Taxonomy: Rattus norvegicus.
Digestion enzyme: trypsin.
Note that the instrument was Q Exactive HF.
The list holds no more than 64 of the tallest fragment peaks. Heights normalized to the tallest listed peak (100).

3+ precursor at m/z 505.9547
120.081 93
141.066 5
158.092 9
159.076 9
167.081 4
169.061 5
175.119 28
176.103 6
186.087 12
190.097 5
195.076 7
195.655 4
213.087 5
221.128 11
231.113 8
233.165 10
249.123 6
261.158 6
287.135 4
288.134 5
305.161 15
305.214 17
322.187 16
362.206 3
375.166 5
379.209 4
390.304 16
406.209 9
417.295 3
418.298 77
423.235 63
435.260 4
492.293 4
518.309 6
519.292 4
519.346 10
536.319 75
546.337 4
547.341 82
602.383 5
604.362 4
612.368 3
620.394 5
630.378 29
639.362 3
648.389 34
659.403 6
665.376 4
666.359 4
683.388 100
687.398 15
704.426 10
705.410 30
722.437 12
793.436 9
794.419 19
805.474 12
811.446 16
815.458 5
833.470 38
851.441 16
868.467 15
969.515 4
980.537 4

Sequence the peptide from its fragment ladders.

Taking the precursor at m/z 505.9547 with its charge of 3+, we get a neutral mass of 1514.842 Da.

Here is the y series, read from the C-terminus and starting from water plus a proton (19.018):
y1 175.119: +156.101 = R
y2 322.187: +147.068 = F
y3 423.235: +101.048 = T
y4 536.319: +113.084 = L/I
y5 683.388: +147.069 = F
y6 811.446: +128.058 = Q
y7 868.467: +57.021 = G
y8 969.515: +101.048 = T
Beyond the last y ion, up to the whole peptide (MH+): 546.33 = maybe E + L/I, after taking off the terminal +304.21; order not shown

b ladder, starting at 1.007 for a proton, read from the N-terminus:
b1 418.298: +417.291 = L/I with the terminal +304.21
b2 547.341: +129.043 = E
b3 648.389: +101.048 = T
b4 705.410: +57.021 = G
b5 833.470: +128.060 = Q
b6 980.537: +147.067 = F

Match: [+304.2071]-LETGQFLTFR, calculated mass 1514.842 Da. The steps do not tell L from I, so the letters chosen there are not shown by the ladders.

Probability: 0.99
Peak assignments: 120.081 (imm. F), 141.066 (internal TG-H2O), 158.092 (y1-NH3), 159.076 (internal TG), 175.119 (y1), 186.087 (internal GQ), 221.128 (internal TF-CO), 231.113 (internal TF-H2O), 233.165 (internal FL-CO), 249.123 (internal TF), 261.158 (internal FL), 287.135 (internal TGQ), 305.161 (y2-NH3), 305.214 (tag ion), 322.187 (y2), 362.206 (internal FLT), 390.304 (a1), 406.209 (y3-NH3), 418.298 (b1), 423.235 (y3), 518.309 (y4-H2O), 519.292 (y4-NH3), 519.346 (a2), 536.319 (y4), 547.341 (b2), 620.394 (a3), 630.378 (b3-H2O), 648.389 (b3), 665.376 (y5-H2O), 666.359 (y5-NH3), 683.388 (y5), 687.398 (b4-H2O), 705.410 (b4), 793.436 (y6-H2O), 794.419 (y6-NH3), 805.474 (a5), 811.446 (y6), 815.458 (b5-H2O), 833.470 (b5), 851.441 (y7-NH3), 868.467 (y7), 969.515 (y8), 980.537 (b6)